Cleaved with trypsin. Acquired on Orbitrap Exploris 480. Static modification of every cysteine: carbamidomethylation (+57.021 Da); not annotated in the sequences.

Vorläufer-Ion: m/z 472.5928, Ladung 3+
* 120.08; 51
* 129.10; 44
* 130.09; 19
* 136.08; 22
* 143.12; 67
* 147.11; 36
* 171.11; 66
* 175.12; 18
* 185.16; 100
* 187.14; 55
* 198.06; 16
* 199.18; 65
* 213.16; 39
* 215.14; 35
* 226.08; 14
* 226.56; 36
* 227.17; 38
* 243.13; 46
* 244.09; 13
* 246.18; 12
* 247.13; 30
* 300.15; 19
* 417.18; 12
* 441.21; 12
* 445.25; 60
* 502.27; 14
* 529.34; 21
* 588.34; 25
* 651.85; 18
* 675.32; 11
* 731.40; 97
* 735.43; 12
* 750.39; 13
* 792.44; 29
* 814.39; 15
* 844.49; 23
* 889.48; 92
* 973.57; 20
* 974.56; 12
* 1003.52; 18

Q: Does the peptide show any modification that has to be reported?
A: No, none to report.

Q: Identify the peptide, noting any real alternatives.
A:
- IGLENPGFDGLRK (secure, 99%)

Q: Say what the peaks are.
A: y8 889.48 | a2 143.12 | b2 171.11 | y8(2+) 445.25 | imm. F 120.08 | y1-H2O 129.10 | y1 147.11 | y7 792.44 | y5 588.34 | y1-NH3 130.09 | GLE internal 300.15 | y12(2+) 651.85 | y9 1003.52 | y9(2+) 502.27 | y6 735.43 | PGFD internal 417.18

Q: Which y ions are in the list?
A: y1, y5, y6, y7, y8, y9 and y12.

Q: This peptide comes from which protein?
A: Dihydroorotate dehydrogenase (CBS1_01835, A0ABX5QR67), residues 66 to 78.

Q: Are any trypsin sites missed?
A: The enzyme failed to cut after R12, giving a count of 1.